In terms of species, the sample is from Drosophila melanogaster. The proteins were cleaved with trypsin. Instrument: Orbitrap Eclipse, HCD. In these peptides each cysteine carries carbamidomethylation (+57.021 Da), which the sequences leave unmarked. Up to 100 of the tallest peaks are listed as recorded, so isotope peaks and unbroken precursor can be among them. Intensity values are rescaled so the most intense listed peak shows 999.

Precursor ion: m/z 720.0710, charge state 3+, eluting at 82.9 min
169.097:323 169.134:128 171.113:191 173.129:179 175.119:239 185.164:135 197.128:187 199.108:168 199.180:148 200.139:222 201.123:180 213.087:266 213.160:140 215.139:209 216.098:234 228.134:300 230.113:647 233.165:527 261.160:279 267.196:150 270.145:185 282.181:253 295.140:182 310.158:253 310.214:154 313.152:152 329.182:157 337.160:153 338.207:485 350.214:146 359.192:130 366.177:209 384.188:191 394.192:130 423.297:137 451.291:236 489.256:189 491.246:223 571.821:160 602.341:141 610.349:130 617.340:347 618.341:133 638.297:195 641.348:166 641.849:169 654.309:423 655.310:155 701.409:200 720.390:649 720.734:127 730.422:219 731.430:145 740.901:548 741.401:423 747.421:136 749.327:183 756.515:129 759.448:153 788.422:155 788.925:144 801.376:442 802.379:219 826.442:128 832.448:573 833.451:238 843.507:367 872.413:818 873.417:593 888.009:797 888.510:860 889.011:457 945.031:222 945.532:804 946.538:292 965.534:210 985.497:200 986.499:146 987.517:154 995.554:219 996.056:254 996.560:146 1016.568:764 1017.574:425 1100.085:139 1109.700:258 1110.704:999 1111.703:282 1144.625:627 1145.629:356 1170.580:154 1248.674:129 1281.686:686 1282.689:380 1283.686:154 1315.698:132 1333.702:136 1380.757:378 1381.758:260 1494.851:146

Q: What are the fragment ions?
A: y1 +R = 175.119; y3 +QW = 489.256; y4 +L = 602.341; y5 +V = 701.409; y6 +M = 832.448; y7 +I = 945.532; y8 +A = 1016.568; y9 +Q = 1144.625; y10 +H = 1281.686; y10++ = 641.348; y11 +V = 1380.757; y12++ +I = 747.421; y15++ +PAL = 888.009; y16++ +N = 945.031; y17++ +T = 995.554; b2 +AP = 169.097; b3 +T = 270.145; b4 +N = 384.188; b11++ = 571.821; b4-H2O = 366.177; PAL internal = 282.181; PTN-H2O internal = 295.140; PTN internal = 313.152; HQA internal = 337.160; y10++ isotope = 641.849; y6 isotope = 833.451; y15++ isotope = 888.510; y15++ 2nd isotope = 889.011; y7 isotope = 946.538; y17++ isotope = 996.056; y17++ 2nd isotope = 996.560; y8 isotope = 1017.574; y9 isotope = 1145.629; y10 isotope = 1282.689; y10 2nd isotope = 1283.686; y11 isotope = 1381.758

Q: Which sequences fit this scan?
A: APTNPALIVHQAIMVLQWR
Match confidence: 0.99

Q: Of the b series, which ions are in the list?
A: b2, b3, b4 and b11.

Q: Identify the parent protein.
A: RE66761p (Tom70, Q8MT29), residues 473 to 491.

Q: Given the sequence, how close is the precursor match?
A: m/z calculated: 720.0700. Resulting error: +1.4 ppm.